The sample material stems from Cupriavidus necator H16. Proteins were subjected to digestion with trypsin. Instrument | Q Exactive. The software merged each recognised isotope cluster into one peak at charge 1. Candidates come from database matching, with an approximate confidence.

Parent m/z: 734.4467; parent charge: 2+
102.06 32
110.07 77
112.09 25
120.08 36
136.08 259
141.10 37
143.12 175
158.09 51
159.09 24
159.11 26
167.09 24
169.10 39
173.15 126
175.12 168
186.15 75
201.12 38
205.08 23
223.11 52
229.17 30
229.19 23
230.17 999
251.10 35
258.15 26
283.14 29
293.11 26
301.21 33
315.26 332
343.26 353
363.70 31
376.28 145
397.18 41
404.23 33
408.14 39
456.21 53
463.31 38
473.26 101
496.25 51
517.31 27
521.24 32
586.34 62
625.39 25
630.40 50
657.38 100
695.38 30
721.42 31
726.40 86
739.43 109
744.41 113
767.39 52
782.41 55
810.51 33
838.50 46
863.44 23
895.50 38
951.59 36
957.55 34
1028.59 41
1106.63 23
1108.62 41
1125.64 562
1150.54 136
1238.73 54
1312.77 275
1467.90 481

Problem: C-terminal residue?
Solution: R, that is, arginine.

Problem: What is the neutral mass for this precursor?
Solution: Result 1466.879 Da; calc: (m/z − 1.00728) × 2.

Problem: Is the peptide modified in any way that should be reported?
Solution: Yes. Mods: a TMT 6/10/11-plex tag on the N-terminus.

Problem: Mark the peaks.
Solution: 175.12 (y1), 404.23 (y4), 517.31 (y5), 630.40 (y6), 957.55 (y9), 1028.59 (y10), 1125.64 (y11), 343.26 (b1), 625.39 (b4), 739.43 (b5), 838.50 (b6), 951.59 (b7), 158.09 (y1-NH3), 1108.62 (y11-NH3), 721.42 (b5-H2O), 315.26 (a1), 810.51 (a6), 1467.90 (prec), 283.14 (internal PAN), 397.18 (internal PANN), 496.25 (internal PANNV), 112.09 (imm R-NH3), 230.17 (whole tag)

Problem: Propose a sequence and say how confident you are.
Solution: [TMT6plex]-LPANNVLLTGAR
Est. probability: 0.99

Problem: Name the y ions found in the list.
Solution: y1, y4, y5, y6, y9, y10 and y11.

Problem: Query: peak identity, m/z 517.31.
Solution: It is y5 at m/z 517.31: the last 5 residues (LTGAR), charge 1+.